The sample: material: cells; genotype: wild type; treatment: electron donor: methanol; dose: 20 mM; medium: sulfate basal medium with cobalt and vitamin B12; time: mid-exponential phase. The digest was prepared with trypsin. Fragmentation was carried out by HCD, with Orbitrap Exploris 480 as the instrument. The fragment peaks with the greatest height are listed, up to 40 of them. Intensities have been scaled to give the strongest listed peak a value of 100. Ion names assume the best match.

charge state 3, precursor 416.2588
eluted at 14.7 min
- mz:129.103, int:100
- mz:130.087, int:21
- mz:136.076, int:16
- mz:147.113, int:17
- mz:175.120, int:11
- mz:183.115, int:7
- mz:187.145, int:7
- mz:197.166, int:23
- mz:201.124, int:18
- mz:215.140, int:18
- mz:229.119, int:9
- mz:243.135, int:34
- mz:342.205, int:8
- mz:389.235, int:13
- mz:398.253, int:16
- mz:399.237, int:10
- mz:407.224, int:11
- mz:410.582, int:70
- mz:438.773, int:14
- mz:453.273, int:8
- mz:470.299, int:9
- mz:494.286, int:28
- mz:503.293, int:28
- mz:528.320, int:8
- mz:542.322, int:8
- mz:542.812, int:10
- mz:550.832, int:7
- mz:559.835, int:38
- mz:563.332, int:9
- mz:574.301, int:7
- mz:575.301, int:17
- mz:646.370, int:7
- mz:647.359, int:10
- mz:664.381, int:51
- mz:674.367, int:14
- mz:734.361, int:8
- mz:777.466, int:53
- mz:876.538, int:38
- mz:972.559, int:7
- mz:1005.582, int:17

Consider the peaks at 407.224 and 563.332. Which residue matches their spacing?
Gap of 156.108 observed, consistent with residue mass 156.101 for arginine (R).

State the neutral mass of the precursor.
M = (m/z − 1.00728) × 3 = 1245.755 Da.

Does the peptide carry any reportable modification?
No, nothing to report.

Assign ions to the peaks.
y1 = 147.11; y3 = 407.22; y4 = 563.33; y5 = 664.38; y6 = 777.47; y6 2+ = 389.24; y7 = 876.54; y7 2+ = 438.77; y8 = 1005.58; y8 2+ = 503.29; y9 2+ = 559.84; b4 = 470.30; b9 2+ = 550.83; y1-H2O = 129.10; y1-NH3 = 130.09; y5-H2O = 646.37; y5-NH3 = 647.36; y8-H2O 2+ = 494.29; b4-NH3 = 453.27; b9-NH3 2+ = 542.32; precursor-NH3 3+ = 410.58; int(IT-CO) = 187.15; int(EV-CO) = 201.12; int(IT) = 215.14; int(EV) = 229.12; int(IE) = 243.14; int(IEV) = 342.21; imm(Y) = 136.08

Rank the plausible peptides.
1. KIEVITRPYK, 0.99

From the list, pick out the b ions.
b4 and b9.